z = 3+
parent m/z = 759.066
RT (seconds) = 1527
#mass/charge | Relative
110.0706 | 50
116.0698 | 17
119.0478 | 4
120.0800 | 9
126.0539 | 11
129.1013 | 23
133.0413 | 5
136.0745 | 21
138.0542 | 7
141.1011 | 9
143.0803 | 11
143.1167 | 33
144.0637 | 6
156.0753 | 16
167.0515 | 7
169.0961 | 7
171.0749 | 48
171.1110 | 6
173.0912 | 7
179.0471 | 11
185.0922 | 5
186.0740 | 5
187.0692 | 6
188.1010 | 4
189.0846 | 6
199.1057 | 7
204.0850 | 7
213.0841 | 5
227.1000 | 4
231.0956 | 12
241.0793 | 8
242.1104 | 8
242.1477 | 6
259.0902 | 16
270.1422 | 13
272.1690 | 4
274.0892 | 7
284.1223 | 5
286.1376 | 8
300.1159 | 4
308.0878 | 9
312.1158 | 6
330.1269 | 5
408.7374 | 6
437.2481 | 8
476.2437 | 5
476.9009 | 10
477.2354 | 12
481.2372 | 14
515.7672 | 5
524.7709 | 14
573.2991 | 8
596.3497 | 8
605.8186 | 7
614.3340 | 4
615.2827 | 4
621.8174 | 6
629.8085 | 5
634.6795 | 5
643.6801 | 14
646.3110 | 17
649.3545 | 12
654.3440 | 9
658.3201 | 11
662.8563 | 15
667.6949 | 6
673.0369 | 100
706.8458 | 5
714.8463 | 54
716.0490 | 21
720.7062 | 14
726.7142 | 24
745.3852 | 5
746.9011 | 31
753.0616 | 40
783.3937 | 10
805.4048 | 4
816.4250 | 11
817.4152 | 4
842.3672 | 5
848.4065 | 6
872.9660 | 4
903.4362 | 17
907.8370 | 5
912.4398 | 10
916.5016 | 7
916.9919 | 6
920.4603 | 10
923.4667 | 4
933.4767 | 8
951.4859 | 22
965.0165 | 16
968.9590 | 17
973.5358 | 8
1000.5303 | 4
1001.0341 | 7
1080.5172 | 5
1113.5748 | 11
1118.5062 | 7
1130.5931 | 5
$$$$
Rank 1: EEAPSLRPAPPPISGGGYRARP 0.90
PTMs: none
Matched intensity: 43%
Bond coverage: 11 of 21
From protein: Fibrinogen beta chain (FGB, P02675)
Residues: 54-75
Observed mass: 2274.176 Da
Order taken from the database: P4-R7, P8-A9, S14-A20
Peak labels: 673.0369 y20+++; 753.0616 precursor-H2O+++; 746.9011 y15++; 951.4859 b9; 716.0490 y21+++; 136.0745 immonium Y; 116.0698 y1; 903.4362 y9-NH3; 965.0165 y19-NH3++; 259.0902 b2; 662.8563 y13++; 524.7709 b10++; 231.0956 a2; 649.3545 y19+++; 1113.5748 y11-NH3; 816.4250 y16-NH3++; 920.4603 y9; 783.3937 b7; 654.3440 y13-NH3++; 573.2991 b11++; 933.4767 b9-H2O; 973.5358 y19++; 241.0793 b2-H2O; 605.8186 y12-NH3++; 916.5016 y18-NH3++; 1001.0341 y20-NH3++ iso1; 621.8174 b12++; 312.1158 b3-H2O; 515.7672 b10-H2O++; 476.2437 b9++; 1130.5931 y11; 330.1269 b3; 1000.5303 y20-NH3++; 614.3340 y12++; 872.9660 y17-NH3++; 272.1690 y2

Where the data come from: Biological source: Homo sapiens. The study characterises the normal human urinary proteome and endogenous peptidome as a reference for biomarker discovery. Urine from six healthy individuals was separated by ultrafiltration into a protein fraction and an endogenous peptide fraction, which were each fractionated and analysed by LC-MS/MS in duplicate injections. Conditions of this sample: material: urine; clinical group: healthy; extract: endogenous peptide fraction (ultrafiltrate); fraction: fraction 7-9; method: LC-MS/MS, Q Exactive. Fragmentation: HCD.